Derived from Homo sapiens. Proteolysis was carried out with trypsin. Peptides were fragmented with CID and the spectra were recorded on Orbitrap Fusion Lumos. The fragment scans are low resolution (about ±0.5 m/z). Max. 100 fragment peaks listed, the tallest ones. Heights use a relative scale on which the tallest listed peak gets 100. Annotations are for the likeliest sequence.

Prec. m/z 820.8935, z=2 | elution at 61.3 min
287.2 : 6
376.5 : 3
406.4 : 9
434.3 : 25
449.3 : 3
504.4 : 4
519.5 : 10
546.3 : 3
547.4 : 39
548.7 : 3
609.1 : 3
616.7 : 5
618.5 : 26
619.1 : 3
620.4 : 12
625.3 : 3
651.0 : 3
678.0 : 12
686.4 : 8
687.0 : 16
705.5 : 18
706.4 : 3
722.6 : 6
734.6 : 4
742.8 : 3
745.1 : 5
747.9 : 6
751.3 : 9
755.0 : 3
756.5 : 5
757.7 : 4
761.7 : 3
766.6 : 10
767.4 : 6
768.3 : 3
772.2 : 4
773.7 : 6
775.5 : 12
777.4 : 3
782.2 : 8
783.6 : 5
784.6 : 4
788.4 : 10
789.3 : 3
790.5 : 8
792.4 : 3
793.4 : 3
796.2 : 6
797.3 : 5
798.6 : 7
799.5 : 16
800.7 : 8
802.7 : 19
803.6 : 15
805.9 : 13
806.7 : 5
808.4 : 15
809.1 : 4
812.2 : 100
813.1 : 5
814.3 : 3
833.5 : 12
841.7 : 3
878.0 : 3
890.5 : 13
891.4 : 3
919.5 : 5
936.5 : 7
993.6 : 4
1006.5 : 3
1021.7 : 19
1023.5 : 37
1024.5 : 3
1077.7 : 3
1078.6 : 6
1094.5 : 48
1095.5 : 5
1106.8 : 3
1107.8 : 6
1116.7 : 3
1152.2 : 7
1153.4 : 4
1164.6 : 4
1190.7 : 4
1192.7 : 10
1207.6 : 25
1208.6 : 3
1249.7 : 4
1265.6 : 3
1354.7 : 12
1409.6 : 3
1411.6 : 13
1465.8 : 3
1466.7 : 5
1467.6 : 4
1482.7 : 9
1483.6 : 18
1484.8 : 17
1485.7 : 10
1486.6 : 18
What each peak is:
- b1, 287.2
- a2, 406.4
- b2, 434.3
- y4, 449.3
- a3, 519.5
- y5-NH3, 546.3
- b3, 547.4
- b4, 618.5
- y6, 620.4
- y13++, 678.0
- b5, 705.5
- b5 13C, 706.4
- y7, 751.3
- y8, 808.4
- precursor-H2O++, 812.2
- b6, 833.5
- b7, 890.5
- b7 13C, 891.4
- y9-NH3, 919.5
- y9, 936.5
- a8, 993.6
- y10-NH3, 1006.5
- b8, 1021.7
- y10, 1023.5
- y10 13C, 1024.5
- b9, 1078.6
- y11, 1094.5
- y11 13C, 1095.5
- y12-NH3, 1190.7
- b10, 1192.7
- y12, 1207.6
- y12 13C, 1208.6
- b11, 1249.7
- y13, 1354.7
- b12, 1409.6
- b13, 1466.7
- b13 13C, 1467.6
Putative peptide: [TMT6plex]-GFIASQGMGNGC[Carbamidomethyl]GR - 0.99
Modified residues: a TMT 6/10/11-plex tag on the N-terminus and carbamidomethylation on C12
Formula: C64[13C]4H110N21[15N]O21S2
Calculated monoisotopic mass: 1639.7762 Da
Intensity explained: 56%
Cleavages seen: 13 of 13
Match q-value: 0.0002
Measured neutral mass: 1639.772 Da
Order taken from the database: none